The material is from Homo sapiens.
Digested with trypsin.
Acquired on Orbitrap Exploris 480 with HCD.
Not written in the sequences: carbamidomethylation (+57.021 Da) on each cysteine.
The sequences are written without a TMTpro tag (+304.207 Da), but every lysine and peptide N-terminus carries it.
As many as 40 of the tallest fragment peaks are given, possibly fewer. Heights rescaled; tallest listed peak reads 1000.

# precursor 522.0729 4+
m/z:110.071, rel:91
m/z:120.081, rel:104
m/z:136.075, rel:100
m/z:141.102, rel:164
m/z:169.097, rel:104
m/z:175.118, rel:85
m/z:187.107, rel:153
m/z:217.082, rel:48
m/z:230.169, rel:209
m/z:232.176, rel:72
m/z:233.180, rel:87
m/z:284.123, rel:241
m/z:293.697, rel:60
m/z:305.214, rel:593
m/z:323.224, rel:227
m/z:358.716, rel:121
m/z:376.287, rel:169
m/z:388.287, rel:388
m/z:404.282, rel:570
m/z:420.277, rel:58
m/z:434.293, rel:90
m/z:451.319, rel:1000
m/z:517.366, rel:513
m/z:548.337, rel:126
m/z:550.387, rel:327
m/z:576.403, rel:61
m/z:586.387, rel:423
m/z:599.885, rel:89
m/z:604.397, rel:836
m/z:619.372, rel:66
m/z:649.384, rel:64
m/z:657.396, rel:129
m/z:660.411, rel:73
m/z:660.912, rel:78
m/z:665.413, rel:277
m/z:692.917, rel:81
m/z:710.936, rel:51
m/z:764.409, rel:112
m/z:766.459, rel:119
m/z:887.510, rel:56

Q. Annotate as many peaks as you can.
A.
- int. PA-CO, 141.102
- int. PA, 169.097
- int. TN(deam), 217.082
- int. PAD, 284.123
- intact tag, 305.214
- a1, 376.287
- b1, 404.282
- y1-NH3, 434.293
- y1, 451.319
- b2, 517.366
- int. DK, 548.337
- y2, 550.387
- a3, 576.403
- b3-H2O, 586.387
- y5 2+, 599.885
- b3, 604.397
- int. ADK, 619.372
- int. DKT, 649.384
- y6 2+, 657.396
- b7 2+, 660.411
- b7 2+ isotope, 660.912
- y3, 665.413
- y7 2+, 692.917
- b8 2+, 710.936
- int. DKTN(deam), 764.409
- y4, 766.459
- b6, 887.510

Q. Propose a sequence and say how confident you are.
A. VLSPADKTN(deam)VK [confident, 99%]

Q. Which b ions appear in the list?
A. b1, b2, b3, b6, b7 and b8.

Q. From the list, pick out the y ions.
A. y1, y2, y3, y4, y5, y6 and y7.

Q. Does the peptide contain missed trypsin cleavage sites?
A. 1 left uncut: after K7.